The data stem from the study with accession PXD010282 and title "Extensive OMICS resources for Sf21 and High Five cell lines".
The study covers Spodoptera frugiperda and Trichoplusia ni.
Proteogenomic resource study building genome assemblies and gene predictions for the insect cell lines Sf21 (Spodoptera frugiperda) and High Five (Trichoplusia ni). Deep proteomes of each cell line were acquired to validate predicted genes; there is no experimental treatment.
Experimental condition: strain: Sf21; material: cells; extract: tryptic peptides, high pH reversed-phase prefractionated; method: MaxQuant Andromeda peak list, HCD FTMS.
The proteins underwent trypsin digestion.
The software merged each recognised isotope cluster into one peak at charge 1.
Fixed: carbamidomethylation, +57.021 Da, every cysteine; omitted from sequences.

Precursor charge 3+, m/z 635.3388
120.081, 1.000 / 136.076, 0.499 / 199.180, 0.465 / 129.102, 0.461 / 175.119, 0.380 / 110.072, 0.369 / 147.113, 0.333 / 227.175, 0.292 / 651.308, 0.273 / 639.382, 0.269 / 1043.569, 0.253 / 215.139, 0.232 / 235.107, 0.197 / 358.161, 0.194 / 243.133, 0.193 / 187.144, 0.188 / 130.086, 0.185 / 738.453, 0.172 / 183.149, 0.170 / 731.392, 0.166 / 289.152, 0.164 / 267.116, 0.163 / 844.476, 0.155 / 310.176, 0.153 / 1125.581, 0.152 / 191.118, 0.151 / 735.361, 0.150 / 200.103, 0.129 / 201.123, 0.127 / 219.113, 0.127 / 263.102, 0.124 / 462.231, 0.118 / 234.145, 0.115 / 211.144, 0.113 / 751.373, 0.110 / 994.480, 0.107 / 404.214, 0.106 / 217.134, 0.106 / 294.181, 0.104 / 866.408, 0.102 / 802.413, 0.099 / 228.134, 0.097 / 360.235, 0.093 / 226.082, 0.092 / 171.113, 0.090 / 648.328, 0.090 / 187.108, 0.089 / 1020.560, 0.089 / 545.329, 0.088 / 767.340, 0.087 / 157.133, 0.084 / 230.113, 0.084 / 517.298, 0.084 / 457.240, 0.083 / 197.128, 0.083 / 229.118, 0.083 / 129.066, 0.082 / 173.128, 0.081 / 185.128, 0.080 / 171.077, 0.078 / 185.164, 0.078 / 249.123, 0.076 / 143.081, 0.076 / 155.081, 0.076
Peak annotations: 147.11 (y1 +K), 310.18 (y2 +Y), 457.24 (y3 +F), 767.34 (y5 +M[Oxidation]Y), 866.41 (y6 +V), 994.48 (y7 +Q), 639.38 (b7), 738.45 (b8 +V), 129.10 (y1-H2O), 130.09 (y1-NH3), 802.41 (y6-CH4SO), 228.13 (int(VGA)), 120.08 (immonium F), 136.08 (immonium Y)
First choice: KPSVVGAVATQVM[Oxidation]YFYK
Probability: 99%
Other possibilities: none in contention
Molecular formula: C89H138N20O24S
Theoretical neutral mass: 1902.9914 Da
Bond coverage: 8 of 16
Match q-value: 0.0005
Order not fixed by the main ion series: K1-A7, A9-T10, M13-Y14